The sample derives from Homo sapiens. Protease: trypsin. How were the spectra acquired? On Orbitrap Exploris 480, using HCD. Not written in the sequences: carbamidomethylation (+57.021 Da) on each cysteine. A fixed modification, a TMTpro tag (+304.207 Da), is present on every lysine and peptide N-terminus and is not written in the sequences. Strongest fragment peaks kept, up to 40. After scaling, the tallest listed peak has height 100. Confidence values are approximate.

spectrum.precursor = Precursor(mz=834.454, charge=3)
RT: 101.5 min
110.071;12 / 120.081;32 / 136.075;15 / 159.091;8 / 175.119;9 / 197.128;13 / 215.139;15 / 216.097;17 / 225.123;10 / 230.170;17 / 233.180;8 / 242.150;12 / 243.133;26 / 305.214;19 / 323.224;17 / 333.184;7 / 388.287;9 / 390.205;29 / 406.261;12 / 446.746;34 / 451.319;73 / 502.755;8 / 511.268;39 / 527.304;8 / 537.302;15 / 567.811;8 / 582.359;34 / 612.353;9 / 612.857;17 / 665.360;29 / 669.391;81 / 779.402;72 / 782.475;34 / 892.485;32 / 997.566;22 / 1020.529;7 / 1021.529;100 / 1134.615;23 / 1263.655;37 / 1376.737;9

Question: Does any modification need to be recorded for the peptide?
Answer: None.

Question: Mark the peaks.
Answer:
215.14: internal-LE-CO
216.10: internal-QS
225.12: internal-LE-H2O
242.15: internal-LQ
243.13: internal-LE
305.21: cleaved tag
406.26: b1
451.32: y1
537.30: b2
582.36: y2
665.36: b3
669.39: y3
779.40: b4
782.48: y4
892.49: b5
997.57: y6
1021.53: b6
1134.62: b7
1263.66: b8
1376.74: b9

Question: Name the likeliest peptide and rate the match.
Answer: {"TMQNLEIELQSQLSMK": "almost certain"}

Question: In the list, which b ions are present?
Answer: b1, b2, b3, b4, b5, b6, b7, b8 and b9.

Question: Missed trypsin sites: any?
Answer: The peptide contains none.

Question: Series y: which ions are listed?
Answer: y1, y2, y3, y4 and y6.

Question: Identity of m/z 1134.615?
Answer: It is b7 at m/z 1134.615: the first 7 residues (TMQNLEI), charge 1+.